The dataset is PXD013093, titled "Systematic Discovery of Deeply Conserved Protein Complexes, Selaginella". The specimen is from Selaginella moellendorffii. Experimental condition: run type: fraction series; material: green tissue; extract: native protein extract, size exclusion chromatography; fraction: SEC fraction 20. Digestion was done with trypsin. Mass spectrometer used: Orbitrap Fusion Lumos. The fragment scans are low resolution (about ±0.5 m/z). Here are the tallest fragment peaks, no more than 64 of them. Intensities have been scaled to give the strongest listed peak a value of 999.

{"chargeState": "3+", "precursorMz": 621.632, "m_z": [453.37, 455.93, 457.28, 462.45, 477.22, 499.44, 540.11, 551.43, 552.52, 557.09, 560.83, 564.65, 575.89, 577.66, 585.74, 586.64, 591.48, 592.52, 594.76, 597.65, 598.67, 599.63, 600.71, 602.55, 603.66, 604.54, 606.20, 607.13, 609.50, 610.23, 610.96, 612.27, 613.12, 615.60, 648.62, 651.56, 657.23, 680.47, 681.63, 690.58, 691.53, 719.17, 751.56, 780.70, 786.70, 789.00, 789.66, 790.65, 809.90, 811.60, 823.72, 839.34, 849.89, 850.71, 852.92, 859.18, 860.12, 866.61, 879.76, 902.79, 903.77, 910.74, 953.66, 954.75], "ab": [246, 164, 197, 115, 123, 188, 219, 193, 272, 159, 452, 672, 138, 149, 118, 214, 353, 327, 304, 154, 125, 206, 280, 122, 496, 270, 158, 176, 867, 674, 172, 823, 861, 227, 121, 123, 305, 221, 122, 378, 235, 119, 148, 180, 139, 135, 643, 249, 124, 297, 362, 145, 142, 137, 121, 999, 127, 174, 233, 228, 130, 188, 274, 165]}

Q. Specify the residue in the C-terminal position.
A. K, that is, lysine.

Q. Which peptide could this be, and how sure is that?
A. LHLSSDSAVSDAESM(+15.99)VAK [99%]

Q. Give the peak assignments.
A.
| m/z | ion |
|---|---|
| 551.43 | y(5) |
| 680.47 | y(6) |
| 751.56 | y(7) |
| 477.22 | y(9)++ |
| 455.93 | b(9)++ |
| 499.44 | b(10)++ |
| 557.09 | b(11)++ |
| 657.23 | b(13)++ |
| 823.72 | b(16)++ |
| 859.18 | b(17)++ |
| 681.63 | y(6) isotope |

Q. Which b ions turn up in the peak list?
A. b9, b10, b11, b13, b16 and b17.